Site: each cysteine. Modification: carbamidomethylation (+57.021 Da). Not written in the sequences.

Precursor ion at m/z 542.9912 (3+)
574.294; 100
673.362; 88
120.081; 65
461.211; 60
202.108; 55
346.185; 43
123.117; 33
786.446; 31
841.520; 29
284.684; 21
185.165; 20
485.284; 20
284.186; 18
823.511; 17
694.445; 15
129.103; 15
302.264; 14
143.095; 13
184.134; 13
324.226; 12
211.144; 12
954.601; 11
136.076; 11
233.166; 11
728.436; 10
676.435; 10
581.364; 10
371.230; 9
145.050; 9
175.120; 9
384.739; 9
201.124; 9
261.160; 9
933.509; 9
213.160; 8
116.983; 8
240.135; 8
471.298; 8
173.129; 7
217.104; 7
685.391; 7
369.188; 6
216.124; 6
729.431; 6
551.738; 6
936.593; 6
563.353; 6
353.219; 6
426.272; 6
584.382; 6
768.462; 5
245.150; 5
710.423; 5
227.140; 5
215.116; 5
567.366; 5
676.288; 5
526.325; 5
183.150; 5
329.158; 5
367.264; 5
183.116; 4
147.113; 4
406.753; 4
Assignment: EKLPLLFLVIDNGR (almost certain)
Modified residues: none; Molecular formula: C76H127N19O20; Monoisotopic mass: 1625.9505 Da; Share of listed intensity explained: 64%; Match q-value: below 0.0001; Protein: Pyruvate dehydrogenase (PDH, D8LEK3); Location: 272-285; Taxon: Ectocarpus siliculosus; Precursor neutral mass: 1625.952 Da
Peak labels:
574.294; 100 "y5"
673.362; 88 "y6"
120.081; 65 "F immonium"
461.211; 60 "y4"
202.108; 55 "?"
346.185; 43 "y3"
123.117; 33 "?"
786.446; 31 "y7"
841.520; 29 "b7"
284.684; 21 "?"
185.165; 20 "internal LV-CO"
485.284; 20 "?"
284.186; 18 "?"
823.511; 17 "b7-H2O"
694.445; 15 "b6"
129.103; 15 "?"
302.264; 14 "?"
143.095; 13 "?"
184.134; 13 "?"
324.226; 12 "internal LPL"
211.144; 12 "internal LP"
954.601; 11 "b8"
136.076; 11 "?"
233.166; 11 "internal LF-CO"
728.436; 10 "?"
676.435; 10 "b6-H2O"
581.364; 10 "b5"
371.230; 9 "b3"
145.050; 9 "?"
175.120; 9 "y1"
384.739; 9 "?"
201.124; 9 "?"
261.160; 9 "internal LF"
933.509; 9 "y8"
213.160; 8 "internal LV"
116.983; 8 "?"
240.135; 8 "b2-H2O"
471.298; 8 "internal PLLF"
173.129; 7 "?"
217.104; 7 "?"
685.391; 7 "?"
369.188; 6 "?"
216.124; 6 "?"
729.431; 6 "?"
551.738; 6 "?"
936.593; 6 "b8-H2O"
563.353; 6 "b5-H2O"
353.219; 6 "b3-H2O"
426.272; 6 "?"
584.382; 6 "internal PLLFL"
768.462; 5 "?"
245.150; 5 "?"
710.423; 5 "?"
227.140; 5 "?"
215.116; 5 "y2-NH3"
567.366; 5 "?"
676.288; 5 "?"
526.325; 5 "?"
183.150; 5 "internal LP-CO"
329.158; 5 "y3-NH3"
367.264; 5 "?"
183.116; 4 "?"
147.113; 4 "?"
406.753; 4 "?"

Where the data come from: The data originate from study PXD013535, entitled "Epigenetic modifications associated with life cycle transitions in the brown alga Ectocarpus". This one is from Ectocarpus siliculosus. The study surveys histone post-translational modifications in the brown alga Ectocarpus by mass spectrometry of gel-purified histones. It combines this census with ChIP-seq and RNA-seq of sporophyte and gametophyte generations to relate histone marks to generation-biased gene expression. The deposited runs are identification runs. Sample conditions: strain: Ec32; material: histones from isolated nuclei; extract: acid-extracted histones, SDS-PAGE gel band, protease digest. Proteins were subjected to digestion with trypsin. Mass spectrometer Q Exactive HF-X, fragmentation HCD.